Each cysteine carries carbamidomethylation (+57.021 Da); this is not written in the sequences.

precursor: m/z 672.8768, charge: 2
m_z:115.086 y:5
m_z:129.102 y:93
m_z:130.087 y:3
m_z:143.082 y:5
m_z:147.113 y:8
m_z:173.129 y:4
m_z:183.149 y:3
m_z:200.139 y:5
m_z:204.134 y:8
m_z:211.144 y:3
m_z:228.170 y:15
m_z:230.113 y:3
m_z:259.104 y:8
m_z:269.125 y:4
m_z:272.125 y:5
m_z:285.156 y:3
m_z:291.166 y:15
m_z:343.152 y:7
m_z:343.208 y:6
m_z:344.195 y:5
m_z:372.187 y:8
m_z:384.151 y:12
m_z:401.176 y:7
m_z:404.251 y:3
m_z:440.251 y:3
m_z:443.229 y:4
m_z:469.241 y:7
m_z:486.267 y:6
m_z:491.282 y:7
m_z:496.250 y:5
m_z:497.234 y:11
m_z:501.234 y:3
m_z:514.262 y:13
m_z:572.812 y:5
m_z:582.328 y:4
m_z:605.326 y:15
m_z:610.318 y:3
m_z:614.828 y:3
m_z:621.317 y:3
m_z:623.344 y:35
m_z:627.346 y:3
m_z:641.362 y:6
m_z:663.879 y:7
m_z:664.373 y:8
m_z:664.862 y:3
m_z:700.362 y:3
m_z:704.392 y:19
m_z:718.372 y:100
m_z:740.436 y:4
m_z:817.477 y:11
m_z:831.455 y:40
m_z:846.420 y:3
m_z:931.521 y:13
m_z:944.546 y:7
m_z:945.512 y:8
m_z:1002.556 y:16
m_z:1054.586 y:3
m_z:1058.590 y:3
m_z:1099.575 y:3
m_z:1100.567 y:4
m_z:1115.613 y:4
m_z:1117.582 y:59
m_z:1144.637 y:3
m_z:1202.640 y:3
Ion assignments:
- 129.102: y1-H2O
- 130.087: y1-NH3
- 147.113: y1
- 204.134: y2
- 211.144: b2-NH3
- 228.170: b2
- 291.166: y3
- 404.251: y4
- 491.282: y5
- 605.326: y6
- 614.828: y12-NH3 2+
- 623.344: y12 2+
- 641.362: b6
- 704.392: y7
- 740.436: b7
- 817.477: y8
- 931.521: y9
- 1002.556: y10
- 1054.586: b10
- 1099.575: y11-H2O
- 1100.567: y11-NH3
- 1117.582: y11
Proposed peptide: VKDANLVNSLSGK
Match probability: 0.99
Modifications: none
Calculated mass: 1343.7409 Da
Matched intensity: 49%
Measured neutral mass: 1343.739 Da
Probably co-isolated: AASGNIIPSSTGAAK (2+, m/z 672.85): b2 143.082, b3 230.113, b5 401.176, b6 514.262, y7 621.317, b7 627.346, y8 718.372, y9 831.455, y10 944.546, y11 1058.590, y12 1115.613, y13 1202.640

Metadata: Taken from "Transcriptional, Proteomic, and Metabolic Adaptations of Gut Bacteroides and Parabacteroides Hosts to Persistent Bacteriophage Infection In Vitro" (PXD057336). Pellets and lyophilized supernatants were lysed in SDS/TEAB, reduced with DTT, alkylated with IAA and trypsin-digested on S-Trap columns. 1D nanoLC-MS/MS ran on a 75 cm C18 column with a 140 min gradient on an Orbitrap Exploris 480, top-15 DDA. The peptides come from proteins digested with trypsin. Acquisition: HCD on Orbitrap Exploris 480.